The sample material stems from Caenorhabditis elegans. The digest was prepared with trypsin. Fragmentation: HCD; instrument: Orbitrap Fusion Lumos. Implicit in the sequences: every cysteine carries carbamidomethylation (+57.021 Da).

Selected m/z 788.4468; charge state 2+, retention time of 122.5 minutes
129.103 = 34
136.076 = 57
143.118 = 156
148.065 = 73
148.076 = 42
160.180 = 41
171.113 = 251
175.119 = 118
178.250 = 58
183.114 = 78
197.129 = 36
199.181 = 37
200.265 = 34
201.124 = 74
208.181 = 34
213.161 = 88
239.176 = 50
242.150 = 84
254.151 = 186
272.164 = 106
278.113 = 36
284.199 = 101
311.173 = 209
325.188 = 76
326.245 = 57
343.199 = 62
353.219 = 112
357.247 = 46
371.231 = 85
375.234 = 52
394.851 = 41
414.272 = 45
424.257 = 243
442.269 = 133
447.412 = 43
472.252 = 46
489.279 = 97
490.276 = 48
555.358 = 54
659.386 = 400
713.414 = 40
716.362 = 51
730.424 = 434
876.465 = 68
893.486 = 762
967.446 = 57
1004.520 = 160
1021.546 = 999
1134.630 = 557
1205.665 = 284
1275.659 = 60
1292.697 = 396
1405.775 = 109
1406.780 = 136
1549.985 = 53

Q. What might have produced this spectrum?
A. AVLSAIQYAGLNSLR [99%]

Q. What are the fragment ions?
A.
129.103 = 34 n/a
136.076 = 57 imm. Y
143.118 = 156 a2
148.065 = 73 n/a
148.076 = 42 n/a
160.180 = 41 n/a
171.113 = 251 b2
175.119 = 118 y1
178.250 = 58 n/a
183.114 = 78 internal LS-H2O
197.129 = 36 n/a
199.181 = 37 n/a
200.265 = 34 n/a
201.124 = 74 internal LS
208.181 = 34 n/a
213.161 = 88 internal VL
239.176 = 50 n/a
242.150 = 84 internal IQ
254.151 = 186 internal LSA-H2O
272.164 = 106 internal LSA
278.113 = 36 n/a
284.199 = 101 b3
311.173 = 209 n/a
325.188 = 76 n/a
326.245 = 57 n/a
343.199 = 62 n/a
353.219 = 112 b4-H2O
357.247 = 46 n/a
371.231 = 85 b4
375.234 = 52 y3
394.851 = 41 n/a
414.272 = 45 a5
424.257 = 243 b5-H2O
442.269 = 133 b5
447.412 = 43 n/a
472.252 = 46 y4-NH3
489.279 = 97 y4
490.276 = 48 n/a
555.358 = 54 b6
659.386 = 400 y6
713.414 = 40 n/a
716.362 = 51 n/a
730.424 = 434 y7
876.465 = 68 y8-NH3
893.486 = 762 y8
967.446 = 57 n/a
1004.520 = 160 y9-NH3
1021.546 = 999 y9
1134.630 = 557 y10
1205.665 = 284 y11
1275.659 = 60 y12-NH3
1292.697 = 396 y12
1405.775 = 109 y13
1406.780 = 136 y13 iso1
1549.985 = 53 n/a

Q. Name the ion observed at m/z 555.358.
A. The peak at m/z 555.358 comes from b6, that is, the first 6 residues (AVLSAI), charge 1+.

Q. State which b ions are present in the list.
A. b2, b3, b4, b5 and b6.

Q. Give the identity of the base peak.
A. m/z 1021.546 is y9: the last 9 residues (QYAGLNSLR), charge 1+.

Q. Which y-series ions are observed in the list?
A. y1, y3, y4, y6, y7, y8, y9, y10, y11, y12 and y13.